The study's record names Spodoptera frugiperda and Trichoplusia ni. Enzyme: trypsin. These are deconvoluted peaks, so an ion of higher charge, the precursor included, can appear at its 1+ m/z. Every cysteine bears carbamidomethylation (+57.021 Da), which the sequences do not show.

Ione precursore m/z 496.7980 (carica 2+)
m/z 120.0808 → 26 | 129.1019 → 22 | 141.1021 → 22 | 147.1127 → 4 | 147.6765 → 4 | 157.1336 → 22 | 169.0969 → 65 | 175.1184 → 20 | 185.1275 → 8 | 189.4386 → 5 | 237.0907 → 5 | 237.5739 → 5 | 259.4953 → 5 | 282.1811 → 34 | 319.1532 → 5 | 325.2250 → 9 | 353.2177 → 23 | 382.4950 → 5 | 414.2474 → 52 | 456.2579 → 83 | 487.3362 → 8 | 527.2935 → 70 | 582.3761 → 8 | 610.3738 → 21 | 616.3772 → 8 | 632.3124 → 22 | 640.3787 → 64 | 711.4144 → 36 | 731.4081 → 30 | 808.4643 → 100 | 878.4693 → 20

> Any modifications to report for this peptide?
No reportable modification.

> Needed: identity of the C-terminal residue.
It is arginine (R).

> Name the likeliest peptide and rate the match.
AIPAIAPPSR
Est. probability: 0.99

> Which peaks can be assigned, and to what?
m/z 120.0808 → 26 [?] | 129.1019 → 22 [?] | 141.1021 → 22 [PA-CO internal] | 147.1127 → 4 [?] | 147.6765 → 4 [?] | 157.1336 → 22 [a2] | 169.0969 → 65 [PA internal] | 175.1184 → 20 [y1] | 185.1275 → 8 [b2] | 189.4386 → 5 [?] | 237.0907 → 5 [?] | 237.5739 → 5 [?] | 259.4953 → 5 [?] | 282.1811 → 34 [b3] | 319.1532 → 5 [?] | 325.2250 → 9 [a4] | 353.2177 → 23 [b4] | 382.4950 → 5 [?] | 414.2474 → 52 [?] | 456.2579 → 83 [y4] | 487.3362 → 8 [?] | 527.2935 → 70 [y5] | 582.3761 → 8 [?] | 610.3738 → 21 [?] | 616.3772 → 8 [b7-H2O] | 632.3124 → 22 [?] | 640.3787 → 64 [y6] | 711.4144 → 36 [y7] | 731.4081 → 30 [?] | 808.4643 → 100 [y8] | 878.4693 → 20 [?]

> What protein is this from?
HMG box-containing protein 4 (LOC113502315, A0A7E5WG06, Trichoplusia ni), residues 343 to 352.